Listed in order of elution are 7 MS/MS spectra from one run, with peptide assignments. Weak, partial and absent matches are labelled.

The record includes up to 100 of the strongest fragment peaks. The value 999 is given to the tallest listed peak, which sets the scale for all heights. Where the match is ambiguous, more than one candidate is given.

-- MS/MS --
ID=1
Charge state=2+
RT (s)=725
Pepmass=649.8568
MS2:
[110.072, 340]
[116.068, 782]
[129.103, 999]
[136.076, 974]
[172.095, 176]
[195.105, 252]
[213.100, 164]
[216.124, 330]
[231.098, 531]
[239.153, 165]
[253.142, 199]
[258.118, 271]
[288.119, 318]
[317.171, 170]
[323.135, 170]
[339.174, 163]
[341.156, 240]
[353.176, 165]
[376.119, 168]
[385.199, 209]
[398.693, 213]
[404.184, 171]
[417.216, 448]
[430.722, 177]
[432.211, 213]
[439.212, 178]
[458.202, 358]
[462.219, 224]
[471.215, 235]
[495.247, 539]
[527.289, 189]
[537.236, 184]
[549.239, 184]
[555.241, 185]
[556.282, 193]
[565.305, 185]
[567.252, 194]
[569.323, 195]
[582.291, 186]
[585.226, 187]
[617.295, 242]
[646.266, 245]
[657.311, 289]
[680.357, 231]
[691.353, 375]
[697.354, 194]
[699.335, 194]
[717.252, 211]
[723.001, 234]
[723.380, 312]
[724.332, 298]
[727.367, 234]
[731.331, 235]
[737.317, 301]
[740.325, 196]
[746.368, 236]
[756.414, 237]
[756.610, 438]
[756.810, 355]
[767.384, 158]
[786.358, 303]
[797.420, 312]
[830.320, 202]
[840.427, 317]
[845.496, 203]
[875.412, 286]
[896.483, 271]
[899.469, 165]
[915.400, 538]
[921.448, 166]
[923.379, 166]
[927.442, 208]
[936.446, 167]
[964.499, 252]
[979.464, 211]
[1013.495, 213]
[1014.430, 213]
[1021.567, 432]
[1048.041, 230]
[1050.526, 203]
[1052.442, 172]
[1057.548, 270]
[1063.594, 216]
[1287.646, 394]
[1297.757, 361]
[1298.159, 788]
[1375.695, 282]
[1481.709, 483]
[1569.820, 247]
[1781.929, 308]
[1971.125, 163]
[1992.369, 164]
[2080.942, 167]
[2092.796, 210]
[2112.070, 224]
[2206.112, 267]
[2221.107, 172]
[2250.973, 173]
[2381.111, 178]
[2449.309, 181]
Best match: KALVTSRSAPGDP
P(correct): 0.65
Next best: KGGIGNRGPRGET (0.10); another sequence or form (0.25)
The evidence is split between these peptides.
Interpreted peaks for the leading candidate: {"116.07": "y1", "231.10": "y2", "288.12": "y3", "699.34": "y7", "786.36": "y8", "341.16": "y7-H2O²⁺"}

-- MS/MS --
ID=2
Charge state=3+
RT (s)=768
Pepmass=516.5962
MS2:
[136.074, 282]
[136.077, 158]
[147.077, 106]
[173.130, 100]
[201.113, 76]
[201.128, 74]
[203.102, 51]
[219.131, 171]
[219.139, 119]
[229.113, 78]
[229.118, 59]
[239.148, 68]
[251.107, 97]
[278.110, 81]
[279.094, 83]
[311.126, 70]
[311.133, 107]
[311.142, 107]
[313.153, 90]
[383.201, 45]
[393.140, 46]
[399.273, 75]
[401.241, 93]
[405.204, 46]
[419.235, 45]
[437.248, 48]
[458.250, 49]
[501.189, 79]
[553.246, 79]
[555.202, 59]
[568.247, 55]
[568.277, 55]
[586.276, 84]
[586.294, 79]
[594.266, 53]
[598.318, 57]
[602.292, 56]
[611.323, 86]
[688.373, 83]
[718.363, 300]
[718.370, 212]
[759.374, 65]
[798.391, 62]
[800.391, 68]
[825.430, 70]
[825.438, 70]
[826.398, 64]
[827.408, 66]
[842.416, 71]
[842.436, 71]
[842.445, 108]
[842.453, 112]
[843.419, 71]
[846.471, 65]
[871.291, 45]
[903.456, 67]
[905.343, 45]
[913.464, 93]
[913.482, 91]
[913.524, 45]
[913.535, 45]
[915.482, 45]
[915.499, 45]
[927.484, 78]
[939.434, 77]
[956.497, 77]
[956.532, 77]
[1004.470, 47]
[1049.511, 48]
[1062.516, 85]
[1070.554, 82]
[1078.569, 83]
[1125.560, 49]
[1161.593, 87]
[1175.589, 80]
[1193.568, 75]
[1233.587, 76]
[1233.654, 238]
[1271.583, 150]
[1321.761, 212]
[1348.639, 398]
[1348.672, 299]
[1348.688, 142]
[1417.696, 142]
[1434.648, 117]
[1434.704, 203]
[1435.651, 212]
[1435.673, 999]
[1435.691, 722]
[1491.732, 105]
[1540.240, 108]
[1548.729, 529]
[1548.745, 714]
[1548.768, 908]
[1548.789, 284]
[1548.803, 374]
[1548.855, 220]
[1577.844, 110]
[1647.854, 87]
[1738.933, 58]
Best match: unknown

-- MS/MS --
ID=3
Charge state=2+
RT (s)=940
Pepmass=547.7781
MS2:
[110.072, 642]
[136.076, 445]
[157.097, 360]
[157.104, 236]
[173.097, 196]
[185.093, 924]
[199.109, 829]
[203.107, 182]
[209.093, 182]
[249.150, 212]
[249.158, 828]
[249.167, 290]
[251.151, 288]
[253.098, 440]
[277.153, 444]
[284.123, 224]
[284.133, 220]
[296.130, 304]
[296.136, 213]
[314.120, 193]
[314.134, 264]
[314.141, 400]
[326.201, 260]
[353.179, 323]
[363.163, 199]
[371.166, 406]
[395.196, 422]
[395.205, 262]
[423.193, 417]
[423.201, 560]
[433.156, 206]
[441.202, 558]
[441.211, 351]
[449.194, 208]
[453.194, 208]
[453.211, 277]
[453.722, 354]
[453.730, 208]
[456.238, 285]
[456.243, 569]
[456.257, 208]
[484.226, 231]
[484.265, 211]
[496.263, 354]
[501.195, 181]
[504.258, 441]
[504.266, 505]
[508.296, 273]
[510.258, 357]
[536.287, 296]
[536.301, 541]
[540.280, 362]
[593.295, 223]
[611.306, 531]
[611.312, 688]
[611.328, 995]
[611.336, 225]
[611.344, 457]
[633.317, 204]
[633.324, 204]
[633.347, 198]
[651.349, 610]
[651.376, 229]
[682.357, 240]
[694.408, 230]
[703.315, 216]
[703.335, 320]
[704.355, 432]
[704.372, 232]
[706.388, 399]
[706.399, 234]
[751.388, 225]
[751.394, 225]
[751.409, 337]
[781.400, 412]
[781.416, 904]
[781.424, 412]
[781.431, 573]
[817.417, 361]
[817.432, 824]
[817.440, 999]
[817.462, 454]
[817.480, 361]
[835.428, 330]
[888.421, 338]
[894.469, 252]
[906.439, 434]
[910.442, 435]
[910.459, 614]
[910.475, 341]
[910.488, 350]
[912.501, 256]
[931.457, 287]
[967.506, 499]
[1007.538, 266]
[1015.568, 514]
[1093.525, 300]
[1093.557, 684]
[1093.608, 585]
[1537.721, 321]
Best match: SPEGIAVDHLG
P(correct): 0.98
Next best: n/a
Chemical formula: C47H75N13O17
Mass error: +1.1 ppm
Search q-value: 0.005
Taxon: Homo sapiens
Interpreted peaks: {"441.21": "y4", "540.28": "y5", "611.31": "y6", "781.42": "y8", "910.46": "y9", "1007.54": "y10", "504.26": "y10²⁺", "185.09": "b2", "314.13": "b3", "371.17": "b4", "484.23": "b5", "906.44": "b9", "453.72": "b9²⁺", "510.26": "b10²⁺", "423.20": "y4-H2O", "593.30": "y6-H2O", "706.39": "y7-H2O", "296.13": "b3-H2O", "751.39": "b8-H2O", "888.42": "b9-H2O", "157.10": "a2", "456.24": "a5", "284.12": "PEG internal", "110.07": "H immonium"}

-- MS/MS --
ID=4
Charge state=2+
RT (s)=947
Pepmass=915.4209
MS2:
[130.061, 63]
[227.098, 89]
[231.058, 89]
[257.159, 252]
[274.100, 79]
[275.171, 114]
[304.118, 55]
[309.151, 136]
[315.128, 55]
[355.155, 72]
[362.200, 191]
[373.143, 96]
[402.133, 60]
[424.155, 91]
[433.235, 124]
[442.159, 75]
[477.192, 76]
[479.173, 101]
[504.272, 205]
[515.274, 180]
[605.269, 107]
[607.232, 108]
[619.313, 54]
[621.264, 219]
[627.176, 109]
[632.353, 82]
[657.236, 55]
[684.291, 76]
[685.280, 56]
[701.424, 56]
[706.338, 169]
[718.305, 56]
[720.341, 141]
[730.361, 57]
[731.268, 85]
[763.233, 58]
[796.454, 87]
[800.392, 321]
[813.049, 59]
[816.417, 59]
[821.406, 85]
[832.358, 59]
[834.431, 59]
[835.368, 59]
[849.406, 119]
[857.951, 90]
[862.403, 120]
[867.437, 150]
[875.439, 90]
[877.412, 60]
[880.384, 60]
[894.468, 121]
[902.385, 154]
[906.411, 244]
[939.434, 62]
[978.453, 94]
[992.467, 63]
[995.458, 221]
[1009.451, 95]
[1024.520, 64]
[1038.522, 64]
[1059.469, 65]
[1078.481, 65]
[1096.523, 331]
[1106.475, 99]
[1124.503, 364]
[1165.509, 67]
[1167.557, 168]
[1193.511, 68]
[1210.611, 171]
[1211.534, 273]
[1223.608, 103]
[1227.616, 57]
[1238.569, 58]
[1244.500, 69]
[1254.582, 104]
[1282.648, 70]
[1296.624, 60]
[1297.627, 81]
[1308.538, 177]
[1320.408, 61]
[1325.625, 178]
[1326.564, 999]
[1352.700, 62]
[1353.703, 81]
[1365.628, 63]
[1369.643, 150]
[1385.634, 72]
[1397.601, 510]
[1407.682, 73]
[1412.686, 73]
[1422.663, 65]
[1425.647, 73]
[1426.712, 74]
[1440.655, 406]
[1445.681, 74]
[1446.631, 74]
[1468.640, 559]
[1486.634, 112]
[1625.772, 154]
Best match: SPASYLSDSSESTASRQG
P(correct): 0.75
Next best: another sequence or form (0.25)
Interpreted peaks: {"835.37": "y8", "1009.45": "y10", "619.31": "b6", "706.34": "b7", "821.41": "b8", "995.46": "b10", "1124.50": "b11", "1211.53": "b12", "992.47": "y10-NH3", "1106.48": "b11-H2O", "1193.51": "b12-H2O", "1365.63": "b14-H2O", "906.41": "parent-H2O²⁺"}

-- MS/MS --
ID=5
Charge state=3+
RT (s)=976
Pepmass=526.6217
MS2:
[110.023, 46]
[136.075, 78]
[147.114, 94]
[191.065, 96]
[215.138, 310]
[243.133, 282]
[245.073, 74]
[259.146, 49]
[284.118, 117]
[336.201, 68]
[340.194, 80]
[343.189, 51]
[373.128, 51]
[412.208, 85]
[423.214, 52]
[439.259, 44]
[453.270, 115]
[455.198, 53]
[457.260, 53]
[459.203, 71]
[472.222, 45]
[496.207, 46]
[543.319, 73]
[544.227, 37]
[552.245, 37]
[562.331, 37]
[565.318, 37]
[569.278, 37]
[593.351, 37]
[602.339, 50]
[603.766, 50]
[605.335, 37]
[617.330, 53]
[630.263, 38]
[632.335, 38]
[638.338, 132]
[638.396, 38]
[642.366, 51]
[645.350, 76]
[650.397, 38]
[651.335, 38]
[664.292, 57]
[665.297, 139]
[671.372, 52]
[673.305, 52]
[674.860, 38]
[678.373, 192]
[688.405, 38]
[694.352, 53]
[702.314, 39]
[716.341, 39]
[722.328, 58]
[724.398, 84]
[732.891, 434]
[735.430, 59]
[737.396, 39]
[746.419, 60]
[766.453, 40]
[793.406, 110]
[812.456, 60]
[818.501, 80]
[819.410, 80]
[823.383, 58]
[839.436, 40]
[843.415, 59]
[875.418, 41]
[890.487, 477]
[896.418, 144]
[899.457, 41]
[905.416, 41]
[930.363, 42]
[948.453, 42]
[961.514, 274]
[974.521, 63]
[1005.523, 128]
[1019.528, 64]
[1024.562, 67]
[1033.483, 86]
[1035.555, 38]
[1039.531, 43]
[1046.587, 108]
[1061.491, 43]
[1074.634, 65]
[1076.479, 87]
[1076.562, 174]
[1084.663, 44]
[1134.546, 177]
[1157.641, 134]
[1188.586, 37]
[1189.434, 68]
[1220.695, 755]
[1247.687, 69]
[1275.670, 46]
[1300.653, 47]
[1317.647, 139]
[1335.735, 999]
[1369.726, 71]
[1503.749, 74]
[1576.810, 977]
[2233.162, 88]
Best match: IEDPVRPEVPDAIK
P(correct): 0.60
Next best: another sequence or form (0.40)
Interpreted peaks: {"147.11": "y1", "543.32": "y5", "642.37": "y6", "1024.56": "y9", "562.33": "y10²⁺", "1220.70": "y11", "1335.74": "y12", "732.89": "y13²⁺", "243.13": "b2", "455.20": "b4", "1035.56": "b9", "602.34": "y11-NH3²⁺", "724.40": "y13-NH3²⁺", "1300.65": "b12-H2O", "651.34": "b12-NH3²⁺", "215.14": "a2"}

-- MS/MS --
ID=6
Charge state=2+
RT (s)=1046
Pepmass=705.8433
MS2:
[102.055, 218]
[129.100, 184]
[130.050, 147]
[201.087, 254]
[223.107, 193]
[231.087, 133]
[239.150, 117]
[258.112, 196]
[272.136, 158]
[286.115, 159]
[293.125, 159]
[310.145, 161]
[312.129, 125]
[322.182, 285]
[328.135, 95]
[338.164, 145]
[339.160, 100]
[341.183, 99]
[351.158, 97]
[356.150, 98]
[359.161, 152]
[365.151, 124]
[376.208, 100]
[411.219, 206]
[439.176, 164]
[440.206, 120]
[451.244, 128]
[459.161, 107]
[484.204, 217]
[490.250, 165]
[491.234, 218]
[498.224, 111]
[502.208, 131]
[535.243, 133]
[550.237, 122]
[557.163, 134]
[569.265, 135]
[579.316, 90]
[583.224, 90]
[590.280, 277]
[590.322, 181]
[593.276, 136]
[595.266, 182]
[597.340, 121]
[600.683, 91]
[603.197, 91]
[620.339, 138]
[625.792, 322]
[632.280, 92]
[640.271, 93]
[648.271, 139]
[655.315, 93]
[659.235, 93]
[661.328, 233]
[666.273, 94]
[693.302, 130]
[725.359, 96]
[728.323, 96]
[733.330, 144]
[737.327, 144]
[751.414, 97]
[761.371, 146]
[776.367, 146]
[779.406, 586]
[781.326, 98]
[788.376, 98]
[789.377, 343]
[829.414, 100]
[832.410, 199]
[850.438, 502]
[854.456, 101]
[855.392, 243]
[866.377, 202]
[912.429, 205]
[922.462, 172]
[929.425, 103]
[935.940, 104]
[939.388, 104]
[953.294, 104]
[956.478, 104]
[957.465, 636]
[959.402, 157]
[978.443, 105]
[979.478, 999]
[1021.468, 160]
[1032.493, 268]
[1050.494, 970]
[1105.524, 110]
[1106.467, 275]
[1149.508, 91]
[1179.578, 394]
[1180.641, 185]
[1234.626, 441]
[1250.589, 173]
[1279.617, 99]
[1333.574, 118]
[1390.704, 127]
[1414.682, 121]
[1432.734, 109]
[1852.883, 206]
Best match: LPAEPAAEAEAEAAA
P(correct): 0.95
Next best: n/a
Chemical formula: C60H95N15O24
Mass error: +3.3 ppm
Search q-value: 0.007
Taxon: Homo sapiens
Interpreted peaks: {"632.28": "y7", "411.22": "b4", "579.32": "b6", "779.41": "b8", "850.44": "b9", "979.48": "b10", "1050.49": "b11", "1179.58": "b12", "1250.59": "b13", "1279.62": "y14-H2O", "490.25": "b5-H2O", "761.37": "b8-H2O", "832.41": "b9-H2O", "1032.49": "b11-H2O", "569.27": "PAAEAE internal", "102.06": "E immonium"}

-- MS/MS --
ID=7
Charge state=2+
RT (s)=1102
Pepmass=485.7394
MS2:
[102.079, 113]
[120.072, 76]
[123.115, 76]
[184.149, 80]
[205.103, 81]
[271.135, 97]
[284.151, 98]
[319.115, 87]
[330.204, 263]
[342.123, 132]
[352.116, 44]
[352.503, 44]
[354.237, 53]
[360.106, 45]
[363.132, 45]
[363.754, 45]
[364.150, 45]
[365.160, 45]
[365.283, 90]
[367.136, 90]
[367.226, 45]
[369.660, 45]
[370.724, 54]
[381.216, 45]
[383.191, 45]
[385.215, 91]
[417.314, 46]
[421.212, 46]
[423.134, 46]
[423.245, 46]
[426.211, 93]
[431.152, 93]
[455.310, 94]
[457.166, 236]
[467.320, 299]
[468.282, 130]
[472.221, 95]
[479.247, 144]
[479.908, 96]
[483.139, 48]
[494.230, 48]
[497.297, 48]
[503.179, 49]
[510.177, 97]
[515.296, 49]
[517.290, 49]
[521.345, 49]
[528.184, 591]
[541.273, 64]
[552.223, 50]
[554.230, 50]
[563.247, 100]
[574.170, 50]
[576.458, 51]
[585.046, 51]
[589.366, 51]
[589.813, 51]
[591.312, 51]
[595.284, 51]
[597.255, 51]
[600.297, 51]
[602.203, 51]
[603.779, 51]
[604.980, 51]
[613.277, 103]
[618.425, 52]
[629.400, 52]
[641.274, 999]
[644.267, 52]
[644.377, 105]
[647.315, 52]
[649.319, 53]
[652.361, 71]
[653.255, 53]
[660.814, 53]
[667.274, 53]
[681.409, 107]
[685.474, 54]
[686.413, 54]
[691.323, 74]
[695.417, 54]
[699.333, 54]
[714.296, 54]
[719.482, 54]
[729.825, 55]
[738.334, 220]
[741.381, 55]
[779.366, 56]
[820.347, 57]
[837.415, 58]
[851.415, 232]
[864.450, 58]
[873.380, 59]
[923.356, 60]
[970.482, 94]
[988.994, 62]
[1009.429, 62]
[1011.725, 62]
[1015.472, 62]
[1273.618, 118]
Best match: PDEDAIPIT
P(correct): 0.90
Next best: n/a
Chemical formula: C42H67N9O17
Mass error: -1.3 ppm
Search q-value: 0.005
Taxon: Homo sapiens
Interpreted peaks: {"330.20": "y3", "342.12": "b3", "457.17": "b4", "528.18": "b5", "641.27": "b6", "738.33": "b7", "851.42": "b8", "510.18": "b5-H2O", "613.28": "a6", "970.48": "parent", "360.11": "DED internal"}

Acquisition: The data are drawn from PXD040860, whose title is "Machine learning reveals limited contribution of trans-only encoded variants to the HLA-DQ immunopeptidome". Origin (species): Homo sapiens. Sample details: run type: fraction series; strain: IHW09023; material: HLA-homozygous B lymphoblastoid cells; medium: RPMI with 15% fetal bovine serum and sodium pyruvate; extract: HLA-DQ-bound peptides (SPVL3 antibody affinity eluate); fraction: RP-HPLC fraction 19. Proteolytic digestion was not part of the sample preparation. Recorded on TripleTOF 5600.